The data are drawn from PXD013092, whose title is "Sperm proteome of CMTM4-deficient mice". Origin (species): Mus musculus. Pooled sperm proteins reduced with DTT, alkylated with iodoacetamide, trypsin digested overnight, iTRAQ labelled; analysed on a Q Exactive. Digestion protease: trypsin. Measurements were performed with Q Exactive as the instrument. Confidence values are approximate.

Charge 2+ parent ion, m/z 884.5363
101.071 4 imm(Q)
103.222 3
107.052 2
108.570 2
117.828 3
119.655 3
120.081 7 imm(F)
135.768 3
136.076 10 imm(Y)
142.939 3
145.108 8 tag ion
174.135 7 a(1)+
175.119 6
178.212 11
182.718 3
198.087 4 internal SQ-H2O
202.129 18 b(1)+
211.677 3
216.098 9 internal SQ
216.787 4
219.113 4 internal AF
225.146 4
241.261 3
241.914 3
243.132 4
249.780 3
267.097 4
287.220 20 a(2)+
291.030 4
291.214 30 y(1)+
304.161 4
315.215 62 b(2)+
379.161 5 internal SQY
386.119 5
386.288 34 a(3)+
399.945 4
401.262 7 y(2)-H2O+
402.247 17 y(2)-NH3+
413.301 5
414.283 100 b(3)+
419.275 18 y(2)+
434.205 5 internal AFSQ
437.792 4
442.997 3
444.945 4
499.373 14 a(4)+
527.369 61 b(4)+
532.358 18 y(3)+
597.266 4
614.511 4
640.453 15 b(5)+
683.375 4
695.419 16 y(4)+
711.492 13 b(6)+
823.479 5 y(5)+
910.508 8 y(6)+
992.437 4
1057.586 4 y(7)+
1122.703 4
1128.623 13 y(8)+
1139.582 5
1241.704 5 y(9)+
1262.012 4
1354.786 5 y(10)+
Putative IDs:
1. (itraq4)-GLVLIAFSQYLQK(itraq4) (prob. 99%)
Modified residues: an iTRAQ 4-plex tag on the N-terminus and an iTRAQ 4-plex tag on K13; Theoretical neutral mass: 1767.0538 Da; Precursor error: +2.4 ppm; Taxon: Mus musculus; Residues the ladder does not order: none